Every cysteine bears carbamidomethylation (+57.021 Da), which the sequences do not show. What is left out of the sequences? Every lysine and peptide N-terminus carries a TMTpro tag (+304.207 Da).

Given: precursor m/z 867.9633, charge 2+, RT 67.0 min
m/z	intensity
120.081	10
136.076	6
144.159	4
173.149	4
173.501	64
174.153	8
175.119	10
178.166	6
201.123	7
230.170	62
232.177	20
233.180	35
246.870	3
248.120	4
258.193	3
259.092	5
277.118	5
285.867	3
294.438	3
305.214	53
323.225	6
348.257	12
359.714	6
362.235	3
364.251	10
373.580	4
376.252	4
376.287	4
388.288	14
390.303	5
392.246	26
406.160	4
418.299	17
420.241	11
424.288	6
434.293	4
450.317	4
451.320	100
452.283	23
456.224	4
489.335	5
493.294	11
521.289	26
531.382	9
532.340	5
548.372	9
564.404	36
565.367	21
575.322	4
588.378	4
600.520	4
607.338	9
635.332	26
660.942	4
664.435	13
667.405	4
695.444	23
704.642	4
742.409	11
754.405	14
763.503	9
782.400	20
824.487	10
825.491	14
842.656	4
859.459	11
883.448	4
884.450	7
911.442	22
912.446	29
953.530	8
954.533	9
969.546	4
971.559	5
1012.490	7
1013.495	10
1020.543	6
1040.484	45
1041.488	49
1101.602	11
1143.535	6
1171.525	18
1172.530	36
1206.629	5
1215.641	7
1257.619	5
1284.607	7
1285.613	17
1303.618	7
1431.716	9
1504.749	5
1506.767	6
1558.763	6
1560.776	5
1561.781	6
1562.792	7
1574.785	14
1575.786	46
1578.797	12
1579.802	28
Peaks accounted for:
ion	m/z
y1 +K	451.320
y2 +L	564.404
y3 +M	695.444
y4 +E	824.487
y5 +E	953.530
b1 +S	392.246
b2 +E	521.289
b3 +N	635.332
b4 +F	782.400
b5 +E	911.442
b6 +E	1040.484
b7 +M	1171.525
b8 +L	1284.607
y1-NH3	434.293
a1	364.251
a2	493.294
a3	607.338
a4	754.405
a5	883.448
a6	1012.490
a7	1143.535
precursor-NH3^2+	859.459
int FEE	406.160
imm F	120.081
cleaved tag	305.214
y5 isotope	954.533
b6 isotope	1041.488
Peptide: SENFEEMLK
Match probability: 99%
PTMs: only the fixed ones
Calculated mass: 1733.9155 Da
Precursor error: -2.0 ppm
Explained intensity: 42%
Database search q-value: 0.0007
Precursor neutral mass: 1733.912 Da

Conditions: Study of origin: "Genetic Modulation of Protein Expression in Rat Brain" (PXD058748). Sample origin: Rattus norvegicus. The sample: material: whole brain. Proteins were proteolysed with trypsin. Spectra from Orbitrap Fusion, fragmentation method HCD.